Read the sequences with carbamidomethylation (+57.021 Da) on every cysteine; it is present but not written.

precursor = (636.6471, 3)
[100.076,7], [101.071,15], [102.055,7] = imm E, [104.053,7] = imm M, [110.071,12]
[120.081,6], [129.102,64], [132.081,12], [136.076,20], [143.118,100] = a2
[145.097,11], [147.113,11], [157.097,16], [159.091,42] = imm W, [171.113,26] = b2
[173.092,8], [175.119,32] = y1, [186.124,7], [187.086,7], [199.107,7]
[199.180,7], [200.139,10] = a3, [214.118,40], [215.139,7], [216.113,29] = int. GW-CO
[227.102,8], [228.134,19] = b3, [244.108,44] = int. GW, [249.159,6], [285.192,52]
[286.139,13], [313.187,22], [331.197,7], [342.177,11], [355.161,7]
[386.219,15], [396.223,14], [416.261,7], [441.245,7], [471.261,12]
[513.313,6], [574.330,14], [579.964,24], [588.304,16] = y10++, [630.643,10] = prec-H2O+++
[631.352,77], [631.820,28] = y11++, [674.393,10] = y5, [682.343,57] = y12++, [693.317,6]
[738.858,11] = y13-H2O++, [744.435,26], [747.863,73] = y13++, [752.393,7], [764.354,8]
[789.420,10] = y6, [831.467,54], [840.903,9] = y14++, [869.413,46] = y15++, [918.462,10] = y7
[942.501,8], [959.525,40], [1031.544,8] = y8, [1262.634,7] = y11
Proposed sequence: GIGWMTSGSLEDEKNKR (99%)
Molecular formula: C80H130N24O28S
Calculated monoisotopic mass: 1906.9207 Da
Error: -0.6 ppm
Matched intensity: 46%
Protein match: Nebulin (NEB, P20929)
Residues: 2664-2680
Precursor neutral mass: 1906.919 Da
Residues the ladder does not order: G1-I2, G8-S9, E13-K16

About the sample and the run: In terms of species, the sample is from Homo sapiens. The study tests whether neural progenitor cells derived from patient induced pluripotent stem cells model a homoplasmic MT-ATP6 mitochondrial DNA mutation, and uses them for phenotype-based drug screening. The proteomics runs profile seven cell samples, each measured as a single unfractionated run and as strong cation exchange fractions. The peptides come from proteins digested with trypsin. The method of fragmentation was HCD.